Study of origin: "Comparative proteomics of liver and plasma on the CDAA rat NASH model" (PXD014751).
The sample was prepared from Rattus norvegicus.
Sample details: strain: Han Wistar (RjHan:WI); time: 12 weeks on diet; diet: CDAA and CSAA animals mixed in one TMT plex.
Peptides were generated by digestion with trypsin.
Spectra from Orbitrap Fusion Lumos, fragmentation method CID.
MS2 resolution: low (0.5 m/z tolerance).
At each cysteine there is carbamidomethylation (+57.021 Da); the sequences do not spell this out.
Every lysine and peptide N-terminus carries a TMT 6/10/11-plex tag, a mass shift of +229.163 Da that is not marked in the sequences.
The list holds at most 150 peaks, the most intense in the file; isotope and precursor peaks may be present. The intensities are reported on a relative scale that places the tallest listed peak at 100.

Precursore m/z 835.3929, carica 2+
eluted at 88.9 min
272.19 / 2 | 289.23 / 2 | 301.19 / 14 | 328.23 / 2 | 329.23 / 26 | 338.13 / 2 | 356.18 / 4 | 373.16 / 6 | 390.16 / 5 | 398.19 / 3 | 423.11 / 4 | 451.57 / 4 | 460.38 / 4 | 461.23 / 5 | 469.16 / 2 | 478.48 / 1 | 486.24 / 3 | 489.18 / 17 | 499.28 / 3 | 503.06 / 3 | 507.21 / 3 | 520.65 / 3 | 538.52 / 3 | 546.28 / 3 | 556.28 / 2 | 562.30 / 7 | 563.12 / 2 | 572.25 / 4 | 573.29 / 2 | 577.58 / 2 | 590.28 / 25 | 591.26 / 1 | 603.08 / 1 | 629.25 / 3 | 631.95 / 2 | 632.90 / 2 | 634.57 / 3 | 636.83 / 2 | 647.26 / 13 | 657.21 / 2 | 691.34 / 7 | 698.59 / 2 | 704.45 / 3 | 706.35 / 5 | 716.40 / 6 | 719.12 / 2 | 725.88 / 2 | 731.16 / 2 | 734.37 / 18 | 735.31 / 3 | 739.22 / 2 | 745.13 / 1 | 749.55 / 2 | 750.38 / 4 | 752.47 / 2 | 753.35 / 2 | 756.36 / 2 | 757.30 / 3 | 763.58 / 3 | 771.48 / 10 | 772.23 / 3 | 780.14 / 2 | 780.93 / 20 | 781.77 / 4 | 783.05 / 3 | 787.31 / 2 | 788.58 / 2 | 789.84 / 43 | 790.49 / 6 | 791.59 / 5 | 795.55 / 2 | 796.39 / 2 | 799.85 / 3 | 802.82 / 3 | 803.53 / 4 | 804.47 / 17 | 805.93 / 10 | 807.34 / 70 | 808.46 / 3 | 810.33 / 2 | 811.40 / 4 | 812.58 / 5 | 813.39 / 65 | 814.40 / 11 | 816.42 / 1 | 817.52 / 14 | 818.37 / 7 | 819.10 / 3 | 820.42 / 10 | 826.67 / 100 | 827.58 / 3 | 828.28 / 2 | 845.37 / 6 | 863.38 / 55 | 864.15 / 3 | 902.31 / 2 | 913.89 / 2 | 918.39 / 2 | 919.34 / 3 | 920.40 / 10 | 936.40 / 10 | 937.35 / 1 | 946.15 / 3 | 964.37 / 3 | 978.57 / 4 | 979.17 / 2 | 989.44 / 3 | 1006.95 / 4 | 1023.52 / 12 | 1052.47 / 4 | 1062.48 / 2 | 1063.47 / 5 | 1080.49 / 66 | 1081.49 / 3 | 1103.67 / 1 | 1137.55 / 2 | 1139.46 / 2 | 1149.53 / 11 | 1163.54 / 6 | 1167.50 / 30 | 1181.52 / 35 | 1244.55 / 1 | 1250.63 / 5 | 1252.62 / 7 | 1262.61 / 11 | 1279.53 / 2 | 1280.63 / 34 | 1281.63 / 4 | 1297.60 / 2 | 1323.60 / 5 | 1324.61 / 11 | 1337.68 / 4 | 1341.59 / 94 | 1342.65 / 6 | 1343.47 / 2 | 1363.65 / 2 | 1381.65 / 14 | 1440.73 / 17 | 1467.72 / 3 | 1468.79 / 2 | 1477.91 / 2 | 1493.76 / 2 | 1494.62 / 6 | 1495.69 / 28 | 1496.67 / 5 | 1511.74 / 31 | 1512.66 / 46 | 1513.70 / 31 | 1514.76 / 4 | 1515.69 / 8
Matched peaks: 390.16 = y3 | 750.38 = y6 | 807.34 = y7 | 936.40 = y8 | 1023.52 = y9 | 1080.49 = y10 | 1181.52 = y11 | 1341.59 = y12 | 329.23 = b1 | 489.18 = b2 | 647.26 = b4 | 734.37 = b5 | 863.38 = b6 | 920.40 = b7 | 1167.50 = b9 | 1280.63 = b10 | 1381.65 = b11 | 1495.69 = b12 | 373.16 = y3-NH3 | 486.24 = y4-NH3 | 918.39 = y8-H2O | 919.34 = y8-NH3 | 1163.54 = y11-H2O | 1323.60 = y12-H2O | 1324.61 = y12-NH3 | 629.25 = b4-H2O | 716.40 = b5-H2O | 845.37 = b6-H2O | 1149.53 = b9-H2O | 1262.61 = b10-H2O | 1363.65 = b11-H2O | 301.19 = a1 | 461.23 = a2 | 562.30 = a3 | 706.35 = a5 | 1052.47 = a8 | 1139.46 = a9 | 1252.62 = a10 | 1467.72 = a12 | 590.28 = y5 or b3 | 826.67 = parent-H2O²⁺ | 735.31 = b5 isotope | 808.46 = y7 isotope | 937.35 = y8 isotope | 1081.49 = y10 isotope | 1281.63 = b10 isotope | 1342.65 = y12 isotope | 1496.67 = b12 isotope
Peptide call: VCTGSEGCSITNR 99%
Mods: only the fixed ones; Formula: C62[13C]4H113N20[15N]O25S2; Error: -3.0 ppm; Explained intensity: 59%; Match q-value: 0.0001; Taxon: Rattus norvegicus; Observed mass: 1668.771 Da; Termini: one end was not made by the enzyme